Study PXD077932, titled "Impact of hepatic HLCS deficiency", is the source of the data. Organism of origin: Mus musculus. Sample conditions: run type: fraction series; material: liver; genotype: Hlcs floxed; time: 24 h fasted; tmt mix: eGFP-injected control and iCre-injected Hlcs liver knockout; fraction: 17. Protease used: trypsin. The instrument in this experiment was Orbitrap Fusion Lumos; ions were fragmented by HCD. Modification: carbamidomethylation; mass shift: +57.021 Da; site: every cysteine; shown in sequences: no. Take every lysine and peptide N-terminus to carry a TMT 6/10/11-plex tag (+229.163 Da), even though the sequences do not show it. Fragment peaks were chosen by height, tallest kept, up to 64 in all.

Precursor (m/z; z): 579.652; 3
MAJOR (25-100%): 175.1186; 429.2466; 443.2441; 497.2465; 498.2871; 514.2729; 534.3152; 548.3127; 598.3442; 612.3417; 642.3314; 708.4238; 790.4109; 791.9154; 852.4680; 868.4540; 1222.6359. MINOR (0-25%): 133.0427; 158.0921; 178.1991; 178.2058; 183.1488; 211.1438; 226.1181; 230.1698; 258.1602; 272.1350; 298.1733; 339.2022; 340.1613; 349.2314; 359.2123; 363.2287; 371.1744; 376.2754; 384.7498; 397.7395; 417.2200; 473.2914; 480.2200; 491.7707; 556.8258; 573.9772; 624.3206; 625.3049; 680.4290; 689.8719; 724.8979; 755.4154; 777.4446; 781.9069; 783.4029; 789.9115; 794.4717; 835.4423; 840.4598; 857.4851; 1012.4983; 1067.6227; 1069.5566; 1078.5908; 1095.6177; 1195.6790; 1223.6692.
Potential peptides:
- ERPLCPLQPQNR [almost certain, 99%]
Mods: only the fixed ones; Formula: C71[13C]4H126N23[15N]O21S; From protein: Clustered mitochondria protein homolog (Cluh, Q5SW19); Protein positions: 196-207; Species: Mus musculus; Observed mass: 1735.934 Da; Residues the ladder does not order: P3-L4
Peak assignments: 133.0427 -> immonium C(cam), 158.0921 -> y1-NH3, 175.1186 -> y1, 183.1488 -> int PL-CO, 211.1438 -> int PL, 226.1181 -> int QP, 230.1698 -> cleaved tag, 258.1602 -> b2(2+), 272.1350 -> y2-NH3, 298.1733 -> b3-NH3(2+), 339.2022 -> int PLQ, 340.1613 -> int PQN, 359.2123 -> b1, 363.2287 -> b4(2+), 371.1744 -> int PLC, 417.2200 -> y3, 443.2441 -> b5(2+), 491.7707 -> b6(2+), 497.2465 -> y4-NH3, 498.2871 -> b2-NH3, 514.2729 -> y4, 548.3127 -> b7(2+), 573.9772 -> prec-NH3(3+), 612.3417 -> b8(2+), 625.3049 -> y5-NH3, 642.3314 -> y5, 689.8719 -> y11(2+), 708.4238 -> b4-NH3, 724.8979 -> b10(2+), 755.4154 -> y6, 835.4423 -> y7-NH3, 852.4680 -> y7, 868.4540 -> b5-NH3, 1012.4983 -> y8, 1067.6227 -> a7, 1078.5908 -> b7-NH3, 1095.6177 -> b7, 1195.6790 -> a8, 1222.6359 -> y10, 1223.6692 -> b8